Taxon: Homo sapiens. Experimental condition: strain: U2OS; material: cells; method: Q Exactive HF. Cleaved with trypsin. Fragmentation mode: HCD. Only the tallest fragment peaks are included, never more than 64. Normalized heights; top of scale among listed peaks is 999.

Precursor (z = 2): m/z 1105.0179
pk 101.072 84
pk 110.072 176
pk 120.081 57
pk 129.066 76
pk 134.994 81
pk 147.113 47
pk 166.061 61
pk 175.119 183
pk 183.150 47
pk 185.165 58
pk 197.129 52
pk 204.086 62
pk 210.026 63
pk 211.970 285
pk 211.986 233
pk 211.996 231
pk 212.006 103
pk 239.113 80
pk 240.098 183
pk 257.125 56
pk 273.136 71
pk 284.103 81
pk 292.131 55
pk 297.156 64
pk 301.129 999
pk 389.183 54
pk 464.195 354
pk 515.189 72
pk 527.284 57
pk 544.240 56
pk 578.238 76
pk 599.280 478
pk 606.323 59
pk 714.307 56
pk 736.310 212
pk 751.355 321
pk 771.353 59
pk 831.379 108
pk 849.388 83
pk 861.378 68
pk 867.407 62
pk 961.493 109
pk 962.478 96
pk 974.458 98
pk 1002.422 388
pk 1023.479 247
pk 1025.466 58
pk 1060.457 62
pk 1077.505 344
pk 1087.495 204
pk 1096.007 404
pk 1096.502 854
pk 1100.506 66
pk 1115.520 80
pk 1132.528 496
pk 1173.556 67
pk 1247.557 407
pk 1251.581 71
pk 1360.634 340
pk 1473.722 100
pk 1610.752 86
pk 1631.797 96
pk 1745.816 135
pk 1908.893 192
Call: YHYNGTLLDGTLFDSSYSR
Confidence: 99%
Close rivals: n/a
Backbone bonds with an ion: 13 of 18
Protein's organism: Homo sapiens
Stretches of unproven order: G5-T6, G10-T11, S15-S18
Annotated peaks:
pk 101.072 84 (none)
pk 110.072 176 (immonium H)
pk 120.081 57 (immonium F)
pk 129.066 76 (none)
pk 134.994 81 (none)
pk 147.113 47 (none)
pk 166.061 61 (none)
pk 175.119 183 (y1)
pk 183.150 47 (none)
pk 185.165 58 (none)
pk 197.129 52 (none)
pk 204.086 62 (none)
pk 210.026 63 (none)
pk 211.970 285 (none)
pk 211.986 233 (none)
pk 211.996 231 (none)
pk 212.006 103 (none)
pk 239.113 80 (none)
pk 240.098 183 (none)
pk 257.125 56 (none)
pk 273.136 71 (a2)
pk 284.103 81 (none)
pk 292.131 55 (none)
pk 297.156 64 (none)
pk 301.129 999 (b2)
pk 389.183 54 (none)
pk 464.195 354 (b3)
pk 515.189 72 (none)
pk 527.284 57 (none)
pk 544.240 56 (none)
pk 578.238 76 (b4)
pk 599.280 478 (y5)
pk 606.323 59 (none)
pk 714.307 56 (y6)
pk 736.310 212 (b6)
pk 751.355 321 (none)
pk 771.353 59 (none)
pk 831.379 108 (b7-H2O)
pk 849.388 83 (b7)
pk 861.378 68 (y7)
pk 867.407 62 (none)
pk 961.493 109 (none)
pk 962.478 96 (b8)
pk 974.458 98 (y8)
pk 1002.422 388 (none)
pk 1023.479 247 (y18++)
pk 1025.466 58 (none)
pk 1060.457 62 (none)
pk 1077.505 344 (b9)
pk 1087.495 204 (none)
pk 1096.007 404 (precursor-H2O++)
pk 1096.502 854 (precursor-NH3++)
pk 1100.506 66 (none)
pk 1115.520 80 (y10-NH3)
pk 1132.528 496 (y10)
pk 1173.556 67 (none)
pk 1247.557 407 (y11)
pk 1251.581 71 (none)
pk 1360.634 340 (y12)
pk 1473.722 100 (y13)
pk 1610.752 86 (b14)
pk 1631.797 96 (y15)
pk 1745.816 135 (y16)
pk 1908.893 192 (y17)